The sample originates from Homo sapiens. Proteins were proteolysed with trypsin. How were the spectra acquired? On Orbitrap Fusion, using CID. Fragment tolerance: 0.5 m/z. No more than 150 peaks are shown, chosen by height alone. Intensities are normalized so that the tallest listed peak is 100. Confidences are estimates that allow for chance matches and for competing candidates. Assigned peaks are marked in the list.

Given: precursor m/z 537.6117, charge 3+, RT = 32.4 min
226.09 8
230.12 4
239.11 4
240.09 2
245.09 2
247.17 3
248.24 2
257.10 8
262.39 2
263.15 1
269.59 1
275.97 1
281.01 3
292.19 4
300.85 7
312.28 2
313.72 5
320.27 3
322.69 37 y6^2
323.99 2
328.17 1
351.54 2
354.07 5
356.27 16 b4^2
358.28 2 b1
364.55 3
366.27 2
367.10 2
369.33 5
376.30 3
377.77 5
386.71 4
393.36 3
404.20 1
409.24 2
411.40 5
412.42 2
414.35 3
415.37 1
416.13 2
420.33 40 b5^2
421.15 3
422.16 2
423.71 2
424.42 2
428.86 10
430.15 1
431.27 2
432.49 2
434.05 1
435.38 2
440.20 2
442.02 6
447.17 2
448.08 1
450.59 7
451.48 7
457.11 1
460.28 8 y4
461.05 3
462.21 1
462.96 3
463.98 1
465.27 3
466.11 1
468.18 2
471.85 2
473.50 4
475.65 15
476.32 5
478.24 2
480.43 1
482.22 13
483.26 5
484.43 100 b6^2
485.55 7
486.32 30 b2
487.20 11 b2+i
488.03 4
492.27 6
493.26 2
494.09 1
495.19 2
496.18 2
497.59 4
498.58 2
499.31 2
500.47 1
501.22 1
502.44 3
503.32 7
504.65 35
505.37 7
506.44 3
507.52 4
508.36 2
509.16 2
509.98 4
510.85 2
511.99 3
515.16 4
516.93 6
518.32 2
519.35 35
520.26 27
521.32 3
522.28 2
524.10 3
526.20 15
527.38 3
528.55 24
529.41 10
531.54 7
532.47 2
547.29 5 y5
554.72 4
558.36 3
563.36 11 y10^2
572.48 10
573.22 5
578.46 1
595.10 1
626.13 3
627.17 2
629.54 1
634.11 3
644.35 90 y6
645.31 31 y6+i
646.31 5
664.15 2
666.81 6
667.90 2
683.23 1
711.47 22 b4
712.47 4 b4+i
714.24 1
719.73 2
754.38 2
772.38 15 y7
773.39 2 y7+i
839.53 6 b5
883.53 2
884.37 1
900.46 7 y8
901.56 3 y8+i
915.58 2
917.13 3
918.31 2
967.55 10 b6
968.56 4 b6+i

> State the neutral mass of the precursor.
That works out to 1609.813 Da: (m/z − 1.00728) × 3.

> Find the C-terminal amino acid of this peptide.
R (arginine).

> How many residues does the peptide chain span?
Its length is 12 residues.

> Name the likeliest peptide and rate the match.
#1 [+229.1629]-QQPQQQPSGNNR [almost certain]

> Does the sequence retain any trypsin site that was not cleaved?
Missed cleavages: none.